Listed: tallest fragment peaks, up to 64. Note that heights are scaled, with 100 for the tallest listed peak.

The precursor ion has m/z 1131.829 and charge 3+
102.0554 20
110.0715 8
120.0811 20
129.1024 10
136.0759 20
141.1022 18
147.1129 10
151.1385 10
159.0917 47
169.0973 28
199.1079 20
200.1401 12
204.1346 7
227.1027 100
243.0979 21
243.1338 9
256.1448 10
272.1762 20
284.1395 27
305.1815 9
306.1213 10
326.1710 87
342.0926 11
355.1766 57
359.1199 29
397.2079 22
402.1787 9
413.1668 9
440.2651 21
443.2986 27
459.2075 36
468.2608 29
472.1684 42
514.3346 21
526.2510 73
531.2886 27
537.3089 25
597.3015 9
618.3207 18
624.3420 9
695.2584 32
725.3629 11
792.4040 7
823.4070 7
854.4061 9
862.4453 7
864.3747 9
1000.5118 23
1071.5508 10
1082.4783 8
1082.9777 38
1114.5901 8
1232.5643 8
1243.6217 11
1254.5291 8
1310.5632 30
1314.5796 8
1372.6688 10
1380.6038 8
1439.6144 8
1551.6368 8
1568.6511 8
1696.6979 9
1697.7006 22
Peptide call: SDAASQRMEPRAPWIEQ[+0.9840]EGPEYWDEETGK
Match probability: 0.70
Lower-ranked matches: SDAASQRMEPRAPWIEQEGPEYWDEETGK isolated at M+1, probability 0.10; SDAASQ[+0.9840]RMEPRAPWIEQEGPEYWDEETGK, probability 0.10
Interpreted peaks (best match):
- 147.1129: y1
- 204.1346: y2
- 305.1815: y3
- 864.3747: y7
- 1310.5632: y11
- 1439.6144: y12
- 1568.6511: y13
- 1697.7006: y14
- 1082.9777: y18++
- 129.1024: y1-H2O
- 1551.6368: y13-NH3
- 102.0554: E immonium
- 136.0759: Y immonium
- 159.0917: W immonium

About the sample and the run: Material from Homo sapiens was analysed. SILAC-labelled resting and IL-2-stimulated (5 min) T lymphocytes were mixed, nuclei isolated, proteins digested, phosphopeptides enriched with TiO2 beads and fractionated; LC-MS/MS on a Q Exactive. Recorded for this sample: material: T lymphocyte nuclei; extract: TiO2 phosphopeptide enrichment; silac mix: resting vs IL-2 stimulated 5 min. Acquired with HCD fragmentation.